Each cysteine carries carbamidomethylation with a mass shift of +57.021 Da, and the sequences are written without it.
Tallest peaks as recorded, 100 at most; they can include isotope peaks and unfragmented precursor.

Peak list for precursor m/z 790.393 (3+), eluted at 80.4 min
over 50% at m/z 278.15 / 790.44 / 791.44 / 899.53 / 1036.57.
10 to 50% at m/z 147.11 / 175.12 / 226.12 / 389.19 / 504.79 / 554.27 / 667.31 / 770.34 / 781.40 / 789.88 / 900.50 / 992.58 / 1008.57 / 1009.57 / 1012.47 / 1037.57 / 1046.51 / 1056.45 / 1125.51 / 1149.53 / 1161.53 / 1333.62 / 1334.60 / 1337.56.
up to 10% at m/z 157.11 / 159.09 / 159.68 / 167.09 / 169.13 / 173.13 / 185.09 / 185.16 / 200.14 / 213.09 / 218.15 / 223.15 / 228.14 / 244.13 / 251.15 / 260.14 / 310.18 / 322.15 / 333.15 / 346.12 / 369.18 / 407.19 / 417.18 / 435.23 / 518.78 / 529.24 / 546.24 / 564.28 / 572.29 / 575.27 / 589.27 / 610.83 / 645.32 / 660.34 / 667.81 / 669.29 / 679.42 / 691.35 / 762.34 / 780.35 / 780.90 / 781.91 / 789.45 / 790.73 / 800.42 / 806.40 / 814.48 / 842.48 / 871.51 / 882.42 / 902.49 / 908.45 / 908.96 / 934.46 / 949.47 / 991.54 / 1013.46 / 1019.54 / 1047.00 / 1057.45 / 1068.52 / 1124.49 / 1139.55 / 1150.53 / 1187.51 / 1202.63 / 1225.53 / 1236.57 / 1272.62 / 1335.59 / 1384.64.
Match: RPVGIGVYGHPSHLESEFEMK - very high, 99%
Mods: none | Elemental formula: C106H161N29O31S | Theoretical neutral mass: 2368.1634 Da | Share of listed intensity explained: 44% | Bonds covered: 11 of 20 | Taxon: Homo sapiens | Residues whose order the peaks leave open: R1-V7, G9-H10, L14-E15, S16-E17
Identified fragments: y1 147.11; int(PS) 185.09; int(HL-CO) 223.15; int(GIG) 228.14; int(HL) 251.15; y2-H2O 260.14; y2 278.15; int(HPS) 322.15; y5-H2O++ 333.15; int(ESE) 346.12; y3-H2O 389.19; y3 407.19; int(PSHL) 435.23; b10++ 518.78; y4 554.27; int(PSHLE) 564.28; y9++ 575.27; b12++ 610.83; y11++ 667.31; y11++ iso1 667.81; b7 679.42; y6 770.34; b15++ 800.42; b8 842.48; b17++ 908.45; a10 1008.57; a10 iso1 1009.57; y8 1012.47; b10-NH3 1019.54; b10 1036.57; b10 iso1 1037.57; b19++ 1046.51; b19++ iso1 1047.00; y9 1149.53; y9 iso1 1150.53; b12-H2O 1202.63; y10 1236.57; y11 1333.62

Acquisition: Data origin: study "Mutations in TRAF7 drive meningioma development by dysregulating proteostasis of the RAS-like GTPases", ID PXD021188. Origin (species): Homo sapiens. The study asks how loss of the E3 ubiquitin ligase TRAF7, mutated in meningioma, rewires the proteome of primary meningeal cells. These shotgun proteome runs likely compare TRAF7 knockdown (shTRAF7) with GFP control knockdown (shGFP), in triplicate. Experimental condition: material: primary meningeal cells; extract: tryptic digest, total proteome. For digestion, trypsin was used. Instrument = Q Exactive HF.